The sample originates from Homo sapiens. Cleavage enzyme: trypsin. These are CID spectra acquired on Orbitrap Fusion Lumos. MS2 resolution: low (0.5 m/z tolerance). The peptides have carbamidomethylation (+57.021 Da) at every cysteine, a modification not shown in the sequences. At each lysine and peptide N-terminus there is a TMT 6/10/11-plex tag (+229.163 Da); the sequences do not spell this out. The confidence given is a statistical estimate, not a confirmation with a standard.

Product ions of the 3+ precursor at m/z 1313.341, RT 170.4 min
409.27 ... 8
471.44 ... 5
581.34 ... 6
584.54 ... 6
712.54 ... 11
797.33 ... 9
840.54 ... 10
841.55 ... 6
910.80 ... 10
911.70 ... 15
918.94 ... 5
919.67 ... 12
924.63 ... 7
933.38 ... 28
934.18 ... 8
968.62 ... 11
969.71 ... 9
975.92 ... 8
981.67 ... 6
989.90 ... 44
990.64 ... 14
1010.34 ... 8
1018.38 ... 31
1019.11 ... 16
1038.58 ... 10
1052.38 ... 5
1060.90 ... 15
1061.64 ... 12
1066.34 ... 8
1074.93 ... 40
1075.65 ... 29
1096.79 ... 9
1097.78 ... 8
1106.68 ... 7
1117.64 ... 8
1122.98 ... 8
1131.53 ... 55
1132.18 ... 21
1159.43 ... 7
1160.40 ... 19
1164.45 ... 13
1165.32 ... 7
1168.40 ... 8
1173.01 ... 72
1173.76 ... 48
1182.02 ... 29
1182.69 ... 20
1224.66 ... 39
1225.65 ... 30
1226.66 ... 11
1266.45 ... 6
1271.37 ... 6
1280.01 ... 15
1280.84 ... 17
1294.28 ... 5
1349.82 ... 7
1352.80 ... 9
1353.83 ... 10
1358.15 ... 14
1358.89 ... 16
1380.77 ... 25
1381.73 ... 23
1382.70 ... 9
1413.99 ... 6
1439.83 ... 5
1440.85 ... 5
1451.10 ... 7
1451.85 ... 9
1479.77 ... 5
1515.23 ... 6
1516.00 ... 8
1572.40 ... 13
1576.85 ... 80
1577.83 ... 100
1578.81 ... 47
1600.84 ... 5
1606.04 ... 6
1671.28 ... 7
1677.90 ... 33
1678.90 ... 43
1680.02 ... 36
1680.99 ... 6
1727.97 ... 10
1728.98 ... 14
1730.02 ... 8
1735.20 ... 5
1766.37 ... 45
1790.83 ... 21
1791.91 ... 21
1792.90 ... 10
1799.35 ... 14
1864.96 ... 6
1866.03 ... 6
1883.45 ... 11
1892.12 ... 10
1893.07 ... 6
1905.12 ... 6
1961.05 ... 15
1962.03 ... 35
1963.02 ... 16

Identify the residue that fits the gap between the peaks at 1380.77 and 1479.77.
With a residue mass of 99.07, valine (V) matches the gap of 99.00.

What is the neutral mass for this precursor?
Taking the proton mass 1.00728 off the m/z and then multiplying by 3 gives 3937.001 Da.

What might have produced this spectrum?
{"IQLQQQQQQSCQHLGLLTPVGVGEQLSEGDYAR": "very high, 99%"}

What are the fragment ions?
409.27 [y3 +YAR], 581.34 [y5 +GD], 797.33 [y7 +SE], 1038.58 [y9 +QL], 1224.66 [y11 +GE], 1380.77 [y13 +GV], 1479.77 [y14 +V], 1576.85 [y15 +P], 1790.83 [y17 +LT], 1961.05 [y19 +GL], 471.44 [b2 +IQ], 584.54 [b3 +L], 712.54 [b4 +Q], 840.54 [b5 +Q], 968.62 [b6 +Q], 1096.79 [b7 +Q], 1352.80 [b9 +QQ], 1439.83 [b10 +S], 1727.97 [b12 +CQ], 1864.96 [b13 +H], 933.38 [b13++], 989.90 [b14++ +L], 1018.38 [b15++ +G], 1074.93 [b16++ +L], 1131.53 [b17++ +L], 1182.02 [b18++ +T], 1280.01 [b20++ +PV], 1451.10 [b24++], 1606.04 [b27-H2O++], 1358.15 [b22++ or y25++], 1677.90 [y16 or y30++], 841.55 [b5 iso1], 969.71 [b6 iso1], 1225.65 [y11 iso1], 1381.73 [y13 iso1], 1440.85 [b10 iso1], 1791.91 [y17 iso1], 1866.03 [b13 iso1]

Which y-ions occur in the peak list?
y3, y5, y7, y9, y11, y13, y14, y15, y17 and y19.

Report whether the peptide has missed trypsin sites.
Missed cleavages: none.

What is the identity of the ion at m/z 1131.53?
m/z 1131.53 represents b17++, namely the first 17 residues (IQLQQQQQQSCQHLGLL), charge 2+.

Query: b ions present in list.
b2, b3, b4, b5, b6, b7, b9, b10, b12, b13, b14, b15, b16, b17, b18, b20 and b24.